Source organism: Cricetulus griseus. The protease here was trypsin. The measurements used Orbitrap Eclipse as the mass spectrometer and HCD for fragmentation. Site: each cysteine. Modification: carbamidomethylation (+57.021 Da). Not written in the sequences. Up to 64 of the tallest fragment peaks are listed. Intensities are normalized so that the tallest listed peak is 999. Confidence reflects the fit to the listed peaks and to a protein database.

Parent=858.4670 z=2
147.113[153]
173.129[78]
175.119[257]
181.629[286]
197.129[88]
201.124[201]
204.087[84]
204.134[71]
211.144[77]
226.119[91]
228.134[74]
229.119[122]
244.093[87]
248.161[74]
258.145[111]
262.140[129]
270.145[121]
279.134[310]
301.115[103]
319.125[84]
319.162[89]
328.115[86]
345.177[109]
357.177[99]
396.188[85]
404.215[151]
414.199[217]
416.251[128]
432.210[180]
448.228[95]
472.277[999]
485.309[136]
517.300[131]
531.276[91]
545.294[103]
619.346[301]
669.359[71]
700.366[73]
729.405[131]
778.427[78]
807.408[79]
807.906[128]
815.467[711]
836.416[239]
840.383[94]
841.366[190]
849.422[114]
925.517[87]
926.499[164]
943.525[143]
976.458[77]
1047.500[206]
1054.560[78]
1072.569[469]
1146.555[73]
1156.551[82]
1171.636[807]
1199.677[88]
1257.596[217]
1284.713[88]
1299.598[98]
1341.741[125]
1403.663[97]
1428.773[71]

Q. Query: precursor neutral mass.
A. Applying (m/z − 1.00728) × 2 yields 1714.919 Da.

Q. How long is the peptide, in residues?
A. The peptide is 16 residues long.

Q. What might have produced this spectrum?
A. ISSSGIVEQPVFPIDK
ID confidence: secure

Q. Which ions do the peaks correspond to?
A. 147.113 y1, 173.129 a2, 197.129 internal PV, 201.124 b2, 211.144 internal PI, 226.119 internal QP, 229.119 internal VE, 258.145 internal SGI, 262.140 y2, 270.145 b3-H2O, 319.125 internal SSSG, 345.177 internal SSGI, 357.177 b4-H2O, 404.215 a5, 414.199 b5-H2O, 432.210 b5, 472.277 y4, 517.300 a6, 545.294 b6, 619.346 y5, 669.359 internal PVFPID, 815.467 y7, 925.517 y8-H2O, 926.499 y8-NH3, 943.525 y8, 1054.560 y9-H2O, 1072.569 y9, 1171.636 y10, 1284.713 y11, 1341.741 y12, 1428.773 y13

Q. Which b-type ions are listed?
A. b2, b5 and b6.

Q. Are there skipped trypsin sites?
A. None.